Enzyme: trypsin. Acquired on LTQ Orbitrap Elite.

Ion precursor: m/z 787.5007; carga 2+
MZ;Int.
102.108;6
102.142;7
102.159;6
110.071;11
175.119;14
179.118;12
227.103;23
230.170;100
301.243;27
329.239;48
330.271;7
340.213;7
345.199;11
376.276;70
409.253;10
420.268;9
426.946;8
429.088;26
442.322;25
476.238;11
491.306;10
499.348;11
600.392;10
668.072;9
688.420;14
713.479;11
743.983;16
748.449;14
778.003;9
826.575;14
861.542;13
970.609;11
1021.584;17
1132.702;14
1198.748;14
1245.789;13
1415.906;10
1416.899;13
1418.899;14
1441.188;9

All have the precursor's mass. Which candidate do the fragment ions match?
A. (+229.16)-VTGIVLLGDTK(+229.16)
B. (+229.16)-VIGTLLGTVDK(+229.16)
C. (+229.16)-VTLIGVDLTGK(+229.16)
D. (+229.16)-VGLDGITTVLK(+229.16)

B ((+229.16)-VIGTLLGTVDK(+229.16)).

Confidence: 99%
Explained peaks: whole tag = 230.170, y1 = 376.276, b1 = 329.239, a1 = 301.243, b2 = 442.322, b6 = 826.575, b10 = 1198.748, y5 = 748.449, b3 = 499.348, b5 = 713.479, y2 = 491.306, b4 = 600.392